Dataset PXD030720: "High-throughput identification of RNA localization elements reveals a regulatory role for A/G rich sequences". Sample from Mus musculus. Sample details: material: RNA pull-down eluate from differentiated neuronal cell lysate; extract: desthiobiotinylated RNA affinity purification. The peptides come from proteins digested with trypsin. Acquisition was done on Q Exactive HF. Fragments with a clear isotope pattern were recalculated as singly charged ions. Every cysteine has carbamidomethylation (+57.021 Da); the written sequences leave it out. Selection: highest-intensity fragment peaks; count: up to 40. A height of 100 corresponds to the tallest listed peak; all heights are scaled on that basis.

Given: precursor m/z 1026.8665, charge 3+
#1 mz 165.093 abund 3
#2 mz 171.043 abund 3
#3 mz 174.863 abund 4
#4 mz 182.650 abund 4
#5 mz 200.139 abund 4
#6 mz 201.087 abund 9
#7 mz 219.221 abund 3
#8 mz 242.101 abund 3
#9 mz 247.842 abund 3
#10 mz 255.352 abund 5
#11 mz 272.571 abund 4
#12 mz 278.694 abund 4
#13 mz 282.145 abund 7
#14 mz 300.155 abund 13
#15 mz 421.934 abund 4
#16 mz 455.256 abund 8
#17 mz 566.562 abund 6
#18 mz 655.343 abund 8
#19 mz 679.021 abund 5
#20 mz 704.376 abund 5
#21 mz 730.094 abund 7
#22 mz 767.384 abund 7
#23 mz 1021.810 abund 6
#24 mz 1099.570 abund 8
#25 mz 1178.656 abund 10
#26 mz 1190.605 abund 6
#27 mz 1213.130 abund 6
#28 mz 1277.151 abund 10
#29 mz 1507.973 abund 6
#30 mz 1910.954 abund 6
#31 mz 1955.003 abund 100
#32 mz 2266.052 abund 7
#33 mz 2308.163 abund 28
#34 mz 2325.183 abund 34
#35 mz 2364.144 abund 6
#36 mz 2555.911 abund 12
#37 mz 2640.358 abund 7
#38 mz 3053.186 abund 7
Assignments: {"y11": 1178.656, "y19": 1955.003, "y22": 2325.183, "b2": 201.087, "b3": 300.155, "b6": 655.343, "y22-NH3": 2308.163, "b3-H2O": 282.145}
Possible peptides:
- EAVVQQVQELPEGDAAHVTVVITQAAYGR (0.60)
- other (0.40)
Measured neutral mass: 3077.578 Da